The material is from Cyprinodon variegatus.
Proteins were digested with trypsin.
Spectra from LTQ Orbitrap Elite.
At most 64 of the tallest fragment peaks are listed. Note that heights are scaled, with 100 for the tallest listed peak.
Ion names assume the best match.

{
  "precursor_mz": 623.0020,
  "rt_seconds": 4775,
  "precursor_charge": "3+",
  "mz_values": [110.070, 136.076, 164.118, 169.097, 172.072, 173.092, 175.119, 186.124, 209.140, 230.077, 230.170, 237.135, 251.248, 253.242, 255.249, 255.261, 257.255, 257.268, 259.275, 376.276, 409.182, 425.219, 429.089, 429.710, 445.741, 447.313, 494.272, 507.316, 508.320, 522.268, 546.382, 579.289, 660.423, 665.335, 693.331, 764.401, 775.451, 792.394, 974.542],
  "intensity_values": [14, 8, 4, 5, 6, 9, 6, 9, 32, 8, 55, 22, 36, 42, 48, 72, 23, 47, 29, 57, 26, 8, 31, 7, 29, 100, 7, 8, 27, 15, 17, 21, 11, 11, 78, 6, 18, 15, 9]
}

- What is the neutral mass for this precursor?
  Mass (neutral) 1865.984 Da, computed as (m/z − 1.00728) × 3.

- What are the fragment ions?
  376.276 is y1 +K(tmt), 447.313 is y2 +A, 546.382 is y3 +V, 660.423 is y4 +N, 775.451 is y5 +D, 974.542 is y8 +AGA, 237.135 is b2 +HV, 409.182 is b4 +GD, 522.268 is b5 +L, 579.289 is b6 +G, 693.331 is b7 +N, 792.394 is b8 +V, 209.140 is a2, 494.272 is a5, 665.335 is a7, 764.401 is a8, 172.072 is int(GN), 173.092 is int(TA), 230.077 is int(DN), 110.070 is H immonium, 230.170 is tag ion

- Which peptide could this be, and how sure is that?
  HVGDLGNVTAGADNVAK(tmt) (99%)

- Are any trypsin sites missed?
  Zero.

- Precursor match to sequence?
  Calc. m/z 623.0006, error +2.3 ppm.